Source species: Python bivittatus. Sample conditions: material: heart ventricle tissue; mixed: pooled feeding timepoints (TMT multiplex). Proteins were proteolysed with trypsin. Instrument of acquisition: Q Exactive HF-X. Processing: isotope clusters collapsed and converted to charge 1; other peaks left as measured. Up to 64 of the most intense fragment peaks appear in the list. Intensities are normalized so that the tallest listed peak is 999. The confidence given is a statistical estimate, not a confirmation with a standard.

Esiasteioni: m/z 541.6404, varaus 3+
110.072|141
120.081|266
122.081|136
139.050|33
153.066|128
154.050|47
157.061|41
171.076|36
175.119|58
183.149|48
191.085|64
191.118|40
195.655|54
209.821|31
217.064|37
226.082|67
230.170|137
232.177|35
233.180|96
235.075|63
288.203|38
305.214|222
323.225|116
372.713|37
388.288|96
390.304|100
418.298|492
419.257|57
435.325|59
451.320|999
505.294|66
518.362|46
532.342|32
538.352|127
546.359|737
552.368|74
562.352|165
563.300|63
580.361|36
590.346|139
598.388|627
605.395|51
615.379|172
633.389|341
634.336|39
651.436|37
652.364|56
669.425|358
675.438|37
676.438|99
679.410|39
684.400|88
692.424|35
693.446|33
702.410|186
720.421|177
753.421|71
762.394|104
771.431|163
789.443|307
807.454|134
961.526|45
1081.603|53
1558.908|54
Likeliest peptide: (tmtpro)-IQSSSM(ox)AFK(tmtpro)
Match probability: 0.99
Modified residues: a TMTpro tag on the N-terminus, oxidation on M6 and a TMTpro tag on K9 | Elemental formula: C59[13C]14H121N13[15N]4O21S | Theoretical neutral mass: 1621.8995 Da | Bond coverage: 8 of 8 | Stretches of unproven order: none
Labelled peaks:
451.320,y1
546.359,b2
598.388,y2
418.298,b1
669.425,y3
633.389,b3
789.443,b5-H2O
120.081,immonium F
305.214,whole tag
702.410,b4-H2O
720.421,b4
615.379,b3-H2O
807.454,b5
390.304,a1
235.075,SM(ox) internal
605.395,a3
518.362,a2
961.526,b7-CH4SO
217.064,SM(ox)-H2O internal
692.424,a4